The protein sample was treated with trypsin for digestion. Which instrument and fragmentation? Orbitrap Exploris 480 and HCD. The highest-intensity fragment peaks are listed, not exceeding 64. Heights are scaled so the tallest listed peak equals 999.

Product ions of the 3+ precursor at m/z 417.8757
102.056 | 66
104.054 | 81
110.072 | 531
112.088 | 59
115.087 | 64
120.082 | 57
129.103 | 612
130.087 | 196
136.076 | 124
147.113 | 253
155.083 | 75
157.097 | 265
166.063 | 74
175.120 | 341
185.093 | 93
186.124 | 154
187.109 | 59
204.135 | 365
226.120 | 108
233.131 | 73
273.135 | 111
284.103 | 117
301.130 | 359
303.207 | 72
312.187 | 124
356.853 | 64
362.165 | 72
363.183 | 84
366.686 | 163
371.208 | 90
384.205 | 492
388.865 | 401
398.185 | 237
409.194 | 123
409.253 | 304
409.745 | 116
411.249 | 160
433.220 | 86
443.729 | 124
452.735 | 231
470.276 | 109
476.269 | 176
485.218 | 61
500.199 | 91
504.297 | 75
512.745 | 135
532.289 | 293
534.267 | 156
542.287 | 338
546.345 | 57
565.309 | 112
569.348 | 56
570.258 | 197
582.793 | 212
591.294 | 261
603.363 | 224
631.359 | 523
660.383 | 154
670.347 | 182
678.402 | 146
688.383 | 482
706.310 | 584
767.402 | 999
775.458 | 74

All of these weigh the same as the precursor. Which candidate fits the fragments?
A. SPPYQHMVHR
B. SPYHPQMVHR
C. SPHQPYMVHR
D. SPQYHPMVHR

B
Ion matches (b and y): 6 for A, 11 for B, 6 for C and 6 for D.

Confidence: near certain, 99%
Ion assignments:
175.120 y1
411.249 y3
542.287 y4
670.347 y5
767.402 y6
384.205 y6^2
452.735 y7^2
534.267 y8^2
582.793 y9^2
388.865 y9^3
185.093 b2
485.218 b4
157.097 a2
398.185 PYH internal
104.054 imm(M)
110.072 imm(H)
112.088 imm(R-17)
136.076 imm(Y)